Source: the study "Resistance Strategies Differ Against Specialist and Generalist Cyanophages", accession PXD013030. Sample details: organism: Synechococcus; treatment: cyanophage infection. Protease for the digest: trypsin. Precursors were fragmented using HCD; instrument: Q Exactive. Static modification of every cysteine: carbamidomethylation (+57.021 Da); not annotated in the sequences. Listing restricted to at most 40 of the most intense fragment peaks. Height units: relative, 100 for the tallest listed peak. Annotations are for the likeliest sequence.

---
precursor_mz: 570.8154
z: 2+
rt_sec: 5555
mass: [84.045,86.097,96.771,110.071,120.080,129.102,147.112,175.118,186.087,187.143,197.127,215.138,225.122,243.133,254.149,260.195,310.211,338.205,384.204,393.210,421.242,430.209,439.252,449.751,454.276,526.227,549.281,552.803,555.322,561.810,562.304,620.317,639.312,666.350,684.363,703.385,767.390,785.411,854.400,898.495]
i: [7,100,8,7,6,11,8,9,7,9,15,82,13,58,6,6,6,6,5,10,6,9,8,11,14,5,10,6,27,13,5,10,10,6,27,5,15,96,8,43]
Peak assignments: 84.045 is imm. E-18, 86.097 is imm. L/I, 110.071 is imm. H, 129.102 is y1-18, 147.112 is y1, 215.138 is a2, 225.122 is b2-18, 243.133 is b2, 260.195 is y2, 338.205 is b3-18, 384.204 is y7-18(2+), 393.210 is y7(2+), 439.252 is b4-18, 449.751 is y8(2+), 454.276 is y4, 555.322 is y5, 561.810 is prec-18(2+), 562.304 is prec-17(2+), 666.350 is y6-18, 684.363 is y6, 785.411 is y7, 898.495 is y8
Plausible peptides:
- ELITETGHLK	0.99
PTMs: none | Molecular formula: C50H85N13O17 | Matched intensity: 79% | Bonds covered: 7 of 9 | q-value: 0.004